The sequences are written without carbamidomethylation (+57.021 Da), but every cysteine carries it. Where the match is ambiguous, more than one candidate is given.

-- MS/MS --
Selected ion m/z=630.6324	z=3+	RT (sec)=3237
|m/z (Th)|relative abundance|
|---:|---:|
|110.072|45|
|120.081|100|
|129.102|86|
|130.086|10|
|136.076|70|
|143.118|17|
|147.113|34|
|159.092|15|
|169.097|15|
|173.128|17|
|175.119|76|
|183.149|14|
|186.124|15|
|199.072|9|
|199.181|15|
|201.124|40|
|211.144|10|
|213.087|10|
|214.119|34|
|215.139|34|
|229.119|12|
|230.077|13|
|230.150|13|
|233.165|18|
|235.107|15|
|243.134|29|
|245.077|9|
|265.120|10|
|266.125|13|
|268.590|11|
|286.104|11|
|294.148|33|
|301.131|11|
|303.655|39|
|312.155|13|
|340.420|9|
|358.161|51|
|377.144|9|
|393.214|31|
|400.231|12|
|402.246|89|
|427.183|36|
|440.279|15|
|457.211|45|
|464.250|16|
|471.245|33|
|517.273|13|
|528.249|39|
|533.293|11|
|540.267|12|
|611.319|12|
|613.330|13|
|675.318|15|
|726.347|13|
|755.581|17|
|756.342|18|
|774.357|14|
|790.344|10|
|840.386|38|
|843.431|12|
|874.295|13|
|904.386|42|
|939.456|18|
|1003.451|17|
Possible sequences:
1. LEDLSESIVNDFAYM(+15.99)K - almost certain
Chemical formula: C83H128N18O30S | Calculated monoisotopic mass: 1888.8764 Da | Explained intensity: 53% | Bond coverage: 12 of 15 | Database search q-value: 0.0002 | Precursor neutral mass: 1888.875 Da | Residues whose order the peaks leave open: L1-E2, S5-S7
Marked peaks:
120.081 → F immonium
129.102 → y1-H2O
130.086 → y1-NH3
136.076 → Y immonium
147.113 → y1
215.139 → a2
230.150 → y2-CH4SO
243.134 → b2
294.148 → y2
358.161 → b3
377.144 → NDF internal
393.214 → y3-CH4SO
457.211 → y3
464.250 → y4-CH4SO
471.245 → b4
528.249 → y4
540.267 → b5-H2O
611.319 → y5-CH4SO
675.318 → y5
726.347 → y6-CH4SO
756.342 → b7-H2O
774.357 → b7
790.344 → y6
840.386 → y7-CH4SO
904.386 → y7
939.456 → y8-CH4SO
1003.451 → y8

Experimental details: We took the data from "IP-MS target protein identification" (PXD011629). Monoclonal antibodies were used to immunoprecipitate their target proteins from cell culture extracts, maize or zebrafish tissue lysates. The specific bands, identified by comparison with a negative antibody control on SDS-PAGE and Western blot, were excised and analysed by LC-MS/MS to identify the antigen. Conditions of this sample: material: SDS-PAGE gel band of immunoprecipitate; treatment: immunoprecipitation with monoclonal antibody; extract: antibody pull-down, in-gel digest. Peptides were generated by digestion with trypsin. Fragmentation = HCD.